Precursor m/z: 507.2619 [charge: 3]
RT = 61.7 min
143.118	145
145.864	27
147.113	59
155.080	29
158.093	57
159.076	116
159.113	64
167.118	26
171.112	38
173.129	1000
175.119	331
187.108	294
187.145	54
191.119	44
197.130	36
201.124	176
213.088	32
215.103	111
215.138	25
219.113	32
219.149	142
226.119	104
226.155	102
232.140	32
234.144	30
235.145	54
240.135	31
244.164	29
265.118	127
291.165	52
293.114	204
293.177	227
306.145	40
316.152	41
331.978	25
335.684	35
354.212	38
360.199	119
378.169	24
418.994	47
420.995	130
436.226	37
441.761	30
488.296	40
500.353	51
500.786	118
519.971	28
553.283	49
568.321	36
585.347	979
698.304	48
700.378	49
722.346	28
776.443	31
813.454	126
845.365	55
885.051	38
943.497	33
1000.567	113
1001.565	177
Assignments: 158.093 y1-NH3+, 173.129 a2+, 175.119 y1+, 187.108 int. DV-CO, 201.124 b2+, 213.088 int. DP, 215.103 int. DV, 226.155 int. PK, 232.140 y2+, 265.118 int. YE-CO, 293.114 int. YE, 293.177 y5++, 316.152 b3+, 354.212 int. PKQ, 360.199 y3+, 378.169 int. DVY, 488.296 y4+, 553.283 y9++, 568.321 y5-NH3+, 585.347 y5+, 700.378 y6+, 813.454 y7+
Putative IDs:
* SLDVYELDPKQGR, probability 99%
Formula: C66H106N18O23 | Theoretical neutral mass: 1518.7678 Da | Intensity explained: 66% | Neutral mass: 1518.764 Da | Order taken from the database: S1-L2, Y5-E6

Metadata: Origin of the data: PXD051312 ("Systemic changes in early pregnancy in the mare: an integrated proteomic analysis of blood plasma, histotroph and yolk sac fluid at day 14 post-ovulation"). The origin of the sample is Equus caballus. Proteolysis: trypsin. Fragmentation mode: HCD.